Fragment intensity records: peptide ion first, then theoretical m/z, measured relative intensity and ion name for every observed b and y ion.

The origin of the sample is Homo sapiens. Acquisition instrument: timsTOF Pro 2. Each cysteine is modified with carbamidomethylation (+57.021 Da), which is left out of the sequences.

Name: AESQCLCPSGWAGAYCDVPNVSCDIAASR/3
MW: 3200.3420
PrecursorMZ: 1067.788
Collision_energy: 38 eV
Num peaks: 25
262.151 599 y2
333.188 298 y3
404.225 615 y4
576.208 464 b5
595.285 999 y11++
644.819 490 y12++
689.292 288 b6
782.348 538 y14++
792.367 461 y7
849.323 595 b7
863.880 468 y15++
879.399 557 y8
899.398 362 y16++
927.909 595 y17++
963.428 346 y18++
1033.408 333 b9
1056.467 423 y19++
1084.978 298 y20++
1128.494 304 y21++
1177.020 583 y22++
1189.563 842 y11
1276.509 445 b11
1313.578 253 y24++
1347.546 243 b12
1404.567 170 b13

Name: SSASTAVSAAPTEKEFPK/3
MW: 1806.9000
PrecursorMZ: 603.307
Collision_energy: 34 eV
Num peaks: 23
244.166 399 y2
391.234 642 y3
488.261 999 y8++
505.225 237 b6
520.277 438 y4
602.814 477 y11++
604.294 458 b7
652.348 625 y12++
687.867 371 y13++
691.326 226 b8
709.344 388 b15++
738.391 511 y14++
762.363 237 b9
781.907 430 y15++
817.425 421 y16++
831.404 293 b17++
833.400 508 b10
878.462 206 y7
975.515 488 y8
1046.552 156 y9
1117.589 209 y10
1204.621 145 y11
1303.689 262 y12

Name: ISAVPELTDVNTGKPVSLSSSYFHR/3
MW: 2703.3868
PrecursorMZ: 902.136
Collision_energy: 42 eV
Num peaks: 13
272.160 619 b3
468.282 394 b5
796.374 361 y6
854.959 694 b17++
996.490 628 y8
998.000 676 y18++
1025.551 141 b10
1054.542 567 y19++
1119.063 999 y20++
1167.590 741 y21++
1217.124 295 y22++
1279.643 591 y11
1296.159 586 y24++

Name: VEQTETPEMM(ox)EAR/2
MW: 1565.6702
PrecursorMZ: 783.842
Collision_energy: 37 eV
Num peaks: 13
357.177 438 b3
458.225 220 b4
522.234 253 y4
587.267 163 b5
653.275 350 y5
688.315 315 b6
782.317 208 y6
785.368 999 b7
879.370 421 y7
980.418 283 y8
1109.460 283 y9
1210.508 263 y10
1338.566 60 y11